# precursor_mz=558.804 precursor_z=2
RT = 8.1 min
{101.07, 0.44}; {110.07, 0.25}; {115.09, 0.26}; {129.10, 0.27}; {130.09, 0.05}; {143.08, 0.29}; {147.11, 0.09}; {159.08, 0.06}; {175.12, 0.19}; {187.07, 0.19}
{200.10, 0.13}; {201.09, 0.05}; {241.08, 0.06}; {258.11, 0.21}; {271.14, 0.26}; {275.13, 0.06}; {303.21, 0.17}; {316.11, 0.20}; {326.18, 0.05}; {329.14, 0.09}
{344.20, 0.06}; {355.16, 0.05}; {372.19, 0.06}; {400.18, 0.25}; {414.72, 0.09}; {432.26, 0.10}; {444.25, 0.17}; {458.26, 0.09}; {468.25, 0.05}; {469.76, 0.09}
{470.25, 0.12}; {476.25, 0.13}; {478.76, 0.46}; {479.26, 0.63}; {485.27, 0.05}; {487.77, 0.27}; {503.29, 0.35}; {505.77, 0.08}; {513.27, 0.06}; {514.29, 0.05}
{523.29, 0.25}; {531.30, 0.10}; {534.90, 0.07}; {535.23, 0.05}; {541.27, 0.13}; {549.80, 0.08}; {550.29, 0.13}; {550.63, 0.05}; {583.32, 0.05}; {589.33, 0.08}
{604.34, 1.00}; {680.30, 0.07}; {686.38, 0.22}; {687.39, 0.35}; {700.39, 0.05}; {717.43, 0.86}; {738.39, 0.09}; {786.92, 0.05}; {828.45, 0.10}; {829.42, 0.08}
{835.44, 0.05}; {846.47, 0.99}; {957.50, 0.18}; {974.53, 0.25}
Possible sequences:
#1 AAQELTAERK	0.99
Modifications: none | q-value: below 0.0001 | Measured neutral mass: 1115.593 Da | Order not fixed by the main ion series: none
Identified fragments: 604.34 is y5, 846.47 is y7, 717.43 is y6, 479.26 is y8-NH3^2, 478.76 is y8-H2O^2, 101.07 is imm Q, 503.29 is y4, 143.08 is b2, 487.77 is y8^2, 129.10 is y1-H2O, 115.09 is a2, 271.14 is b3, 400.18 is b4, 974.53 is y8, 523.29 is y9^2, 258.11 is QE internal, 957.50 is y8-NH3, 303.21 is y2, 550.29 is p-NH3^2, 200.10 is AQ internal, 828.45 is y7-H2O, 432.26 is y3, 147.11 is y1, 329.14 is AQE internal, 549.80 is p-H2O^2, 513.27 is b5, 372.19 is a4, 485.27 is a5, 130.09 is y1-NH3, 201.09 is AE internal

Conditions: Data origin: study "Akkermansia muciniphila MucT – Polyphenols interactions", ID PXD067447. In terms of species, the sample is from Akkermansia muciniphila ATCC BAA-835. Sample conditions: strain: MucT (ATCC BAA-835); material: cells; medium: basal medium; treatment: vehicle control; time: 21 h. Digestion was done with trypsin. Setup: Orbitrap Exploris 480, HCD.